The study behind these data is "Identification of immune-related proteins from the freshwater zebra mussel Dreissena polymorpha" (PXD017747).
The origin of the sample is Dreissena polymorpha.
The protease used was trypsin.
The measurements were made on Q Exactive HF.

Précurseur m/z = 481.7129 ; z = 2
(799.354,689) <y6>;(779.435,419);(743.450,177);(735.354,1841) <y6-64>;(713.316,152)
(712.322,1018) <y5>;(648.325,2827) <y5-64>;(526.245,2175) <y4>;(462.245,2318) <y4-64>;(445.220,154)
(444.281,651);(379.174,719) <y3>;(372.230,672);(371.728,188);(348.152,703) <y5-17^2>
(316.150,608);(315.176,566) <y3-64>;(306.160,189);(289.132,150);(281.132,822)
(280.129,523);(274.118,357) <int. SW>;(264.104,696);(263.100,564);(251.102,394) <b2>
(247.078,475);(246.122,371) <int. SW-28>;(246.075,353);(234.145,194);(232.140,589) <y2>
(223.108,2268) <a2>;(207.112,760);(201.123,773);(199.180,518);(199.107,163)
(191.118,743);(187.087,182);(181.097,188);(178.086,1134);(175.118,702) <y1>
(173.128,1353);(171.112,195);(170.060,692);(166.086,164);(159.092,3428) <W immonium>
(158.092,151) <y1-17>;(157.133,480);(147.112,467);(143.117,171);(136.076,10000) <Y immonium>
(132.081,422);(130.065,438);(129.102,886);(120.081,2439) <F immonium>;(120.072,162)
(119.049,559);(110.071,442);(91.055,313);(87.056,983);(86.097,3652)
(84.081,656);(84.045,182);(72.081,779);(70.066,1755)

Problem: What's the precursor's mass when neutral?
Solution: Multiplying (m/z − 1.00728) by 2 gives a neutral mass of 961.411 Da.

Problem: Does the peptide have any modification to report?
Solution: Yes, it has oxidation on M5.

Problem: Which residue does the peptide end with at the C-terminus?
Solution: R, that is, arginine.

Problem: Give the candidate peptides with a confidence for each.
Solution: YSWFM[+15.9949]GR
Certainty: high, 99%
Other contenders: none in contention

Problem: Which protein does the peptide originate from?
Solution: Asl1-like glycosyl hydrolase catalytic domain-containing protein (DPMN_048443, A0A9D4DA12), residues 217 to 223.

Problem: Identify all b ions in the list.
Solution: b2.

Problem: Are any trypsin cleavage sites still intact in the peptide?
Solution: Missed cleavages: none.